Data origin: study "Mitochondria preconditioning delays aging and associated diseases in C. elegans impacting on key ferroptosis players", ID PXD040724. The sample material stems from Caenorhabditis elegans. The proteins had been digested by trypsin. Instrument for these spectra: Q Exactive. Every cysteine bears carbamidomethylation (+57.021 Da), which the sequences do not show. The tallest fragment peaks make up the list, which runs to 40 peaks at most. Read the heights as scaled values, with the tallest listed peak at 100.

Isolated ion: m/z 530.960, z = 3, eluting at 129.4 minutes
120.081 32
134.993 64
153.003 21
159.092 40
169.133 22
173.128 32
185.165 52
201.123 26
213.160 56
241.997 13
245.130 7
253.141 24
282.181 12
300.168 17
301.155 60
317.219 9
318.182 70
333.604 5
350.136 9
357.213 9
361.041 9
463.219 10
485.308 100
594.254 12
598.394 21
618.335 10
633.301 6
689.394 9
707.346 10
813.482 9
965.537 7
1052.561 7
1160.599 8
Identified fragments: 317.219 [y3 +LGK], 485.308 [y5 +PA], 598.394 [y6 +I], 813.482 [y8 +SQ], 245.130 [b2 +LM], 594.254 [b5 +DYA], 707.346 [b6 +I], 282.181 [int. IPA], 350.136 [int. DYA], 463.219 [int. DYAI]
Sequence: LMDYAIASQIPALGK, 99%
Modified residues: none; Calculated mass: 1589.8487 Da; Matched intensity: 25%; Cleavages seen: 7 of 14; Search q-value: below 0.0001; Protein: Dimethylglycine dehydrogenase, mitochondrial (CELE_Y37E3.17, A0A486WWC6); Position in protein: 525-539